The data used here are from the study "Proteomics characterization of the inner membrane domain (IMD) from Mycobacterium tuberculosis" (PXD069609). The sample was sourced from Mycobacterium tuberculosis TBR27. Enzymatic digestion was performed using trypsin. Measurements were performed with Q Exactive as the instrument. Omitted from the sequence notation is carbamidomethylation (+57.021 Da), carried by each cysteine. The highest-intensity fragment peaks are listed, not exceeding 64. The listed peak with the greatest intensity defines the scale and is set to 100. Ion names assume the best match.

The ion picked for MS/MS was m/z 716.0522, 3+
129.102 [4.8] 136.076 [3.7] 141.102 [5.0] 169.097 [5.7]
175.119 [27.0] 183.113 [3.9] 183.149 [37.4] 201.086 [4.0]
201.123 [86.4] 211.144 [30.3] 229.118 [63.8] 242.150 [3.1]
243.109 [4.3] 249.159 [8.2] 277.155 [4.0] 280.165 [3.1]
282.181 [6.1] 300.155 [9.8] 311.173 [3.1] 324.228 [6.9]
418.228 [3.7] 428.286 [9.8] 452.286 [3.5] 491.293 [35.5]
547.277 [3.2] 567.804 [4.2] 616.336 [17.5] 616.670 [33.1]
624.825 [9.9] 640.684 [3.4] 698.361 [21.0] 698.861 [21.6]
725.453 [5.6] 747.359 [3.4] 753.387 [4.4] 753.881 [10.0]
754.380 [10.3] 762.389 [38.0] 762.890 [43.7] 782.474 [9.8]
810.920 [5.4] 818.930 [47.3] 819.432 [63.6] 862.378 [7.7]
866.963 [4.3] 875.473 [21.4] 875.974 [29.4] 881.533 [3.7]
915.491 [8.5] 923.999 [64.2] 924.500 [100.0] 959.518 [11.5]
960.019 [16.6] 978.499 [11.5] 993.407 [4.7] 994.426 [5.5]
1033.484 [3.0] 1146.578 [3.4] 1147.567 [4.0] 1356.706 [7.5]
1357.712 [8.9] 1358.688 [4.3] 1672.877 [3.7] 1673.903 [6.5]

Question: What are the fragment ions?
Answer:
* 175.119 = y1+ +R
* 491.293 = y4+ +TSK
* 753.387 = y6+ +FD
* 978.499 = y8+ +PQ
* 567.804 = y9++ +R
* 624.825 = y10++ +N
* 698.361 = y11++ +F
* 762.389 = y12++ +Q
* 818.930 = y13++ +L
* 875.473 = y14++ +L
* 923.999 = y15++ +P
* 616.336 = y15+++
* 959.518 = y16++ +A
* 229.118 = b2+ +DL
* 300.155 = b3+ +A
* 753.881 = y12-NH3++
* 866.963 = y14-NH3++
* 915.491 = y15-NH3++
* 819.432 = b14-H2O++
* 201.123 = a2+
* 141.102 = internal AP-CO
* 169.097 = internal AP
* 183.149 = internal PL-CO
* 211.144 = internal PL
* 242.150 = internal LQ
* 282.181 = internal LAP
* 324.228 = internal PLL
* 452.286 = internal PLLQ
* 616.670 = y15+++ isotope
* 698.861 = y11++ isotope
* 754.380 = y12-NH3++ isotope
* 762.890 = y12++ isotope
* 875.974 = y14++ isotope
* 924.500 = y15++ isotope
* 960.019 = y16++ isotope

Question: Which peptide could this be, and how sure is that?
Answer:
1. DLAPLLQFNRPQFDTSKR (prob. 99%)